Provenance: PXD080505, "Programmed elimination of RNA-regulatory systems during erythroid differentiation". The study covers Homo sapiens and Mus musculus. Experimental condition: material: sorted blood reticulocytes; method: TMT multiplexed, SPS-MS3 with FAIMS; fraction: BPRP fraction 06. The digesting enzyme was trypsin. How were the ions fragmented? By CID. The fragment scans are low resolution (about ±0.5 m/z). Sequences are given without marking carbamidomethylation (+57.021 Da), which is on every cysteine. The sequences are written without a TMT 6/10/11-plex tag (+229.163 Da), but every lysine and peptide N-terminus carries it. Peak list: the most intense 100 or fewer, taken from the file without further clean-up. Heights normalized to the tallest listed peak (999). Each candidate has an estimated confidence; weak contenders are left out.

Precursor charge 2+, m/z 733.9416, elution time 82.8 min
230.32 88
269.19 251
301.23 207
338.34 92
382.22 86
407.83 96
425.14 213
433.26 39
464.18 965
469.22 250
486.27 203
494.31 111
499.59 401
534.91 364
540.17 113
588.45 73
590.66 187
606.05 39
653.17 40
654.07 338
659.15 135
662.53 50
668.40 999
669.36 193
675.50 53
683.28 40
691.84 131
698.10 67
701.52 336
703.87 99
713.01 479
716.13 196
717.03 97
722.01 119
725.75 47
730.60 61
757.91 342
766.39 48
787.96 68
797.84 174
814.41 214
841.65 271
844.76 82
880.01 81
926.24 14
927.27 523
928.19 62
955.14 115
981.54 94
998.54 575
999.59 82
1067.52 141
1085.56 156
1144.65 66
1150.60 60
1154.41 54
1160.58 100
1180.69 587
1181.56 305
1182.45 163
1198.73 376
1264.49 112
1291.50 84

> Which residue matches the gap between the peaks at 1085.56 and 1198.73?
The distance between the peaks is 113.17, which fits the residue mass of leucine or isoleucine (L/I), 113.08.

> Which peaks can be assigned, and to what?
269.19 -> y2 +HL; 382.22 -> y3 +L; 469.22 -> y4 +S; 540.17 -> y5 +A; 766.39 -> y7 +LI; 1150.60 -> y11; 588.45 -> b4; 701.52 -> b5 +L; 814.41 -> b6 +L; 998.54 -> b8 +IA; 1085.56 -> b9 +S; 1198.73 -> b10 +L; 668.40 -> b11 2+ +H; 683.28 -> b5-H2O; 1067.52 -> b9-H2O; 1180.69 -> b10-H2O; 999.59 -> b8 isotope; 1181.56 -> b10-H2O isotope

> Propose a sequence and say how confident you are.
SPSSLLIASLHL, 0.99

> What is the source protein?
Protein FAM91A1 (Fam91a1, Q3UVG3, Mus musculus), residues 826 to 837.

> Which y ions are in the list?
y2, y3, y4, y5, y7 and y11.

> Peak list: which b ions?
b4, b5, b6, b8, b9, b10 and b11.

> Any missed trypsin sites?
No missed cleavages.